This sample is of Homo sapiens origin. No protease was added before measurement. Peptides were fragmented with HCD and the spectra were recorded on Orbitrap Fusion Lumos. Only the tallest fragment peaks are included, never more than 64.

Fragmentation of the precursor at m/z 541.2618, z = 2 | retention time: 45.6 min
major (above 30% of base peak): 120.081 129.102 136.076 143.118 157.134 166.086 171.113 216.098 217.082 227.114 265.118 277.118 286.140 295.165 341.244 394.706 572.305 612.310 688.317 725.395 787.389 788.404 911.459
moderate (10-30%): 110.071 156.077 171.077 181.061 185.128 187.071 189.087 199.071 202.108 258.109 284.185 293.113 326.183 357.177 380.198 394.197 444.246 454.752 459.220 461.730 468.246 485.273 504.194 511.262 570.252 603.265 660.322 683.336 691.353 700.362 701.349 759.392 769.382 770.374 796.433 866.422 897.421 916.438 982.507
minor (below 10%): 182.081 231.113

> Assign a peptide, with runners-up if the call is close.
1) SQKDLQSEF: firm

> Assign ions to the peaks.
y1 +F 166.086, y7 866.422, b2 +SQ 216.098, b4 +KD 459.220, b5 +L 572.305, b6 +Q 700.362, b7 +S 787.389, b7^2 394.197, b8 +E 916.438, y2-18 277.118, b2-17 199.071, b3-18 326.183, b6-17 683.336, b7-18 769.382, b7-17 770.374, int(DLQ) 357.177, int(QKDL) 485.273, imm. F 120.081

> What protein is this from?
182 kDa tankyrase-1-binding protein (TNKS1BP1, Q9C0C2), residues 724 to 732.

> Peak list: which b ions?
b2, b4, b5, b6, b7 and b8.

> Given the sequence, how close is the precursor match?
The m/z calculates to 541.2617, so the error is +0.3 ppm.

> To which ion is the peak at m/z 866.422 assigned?
m/z: 866.422 | Ion: y7 | Description: the last 7 residues (KDLQSEF), charge 1+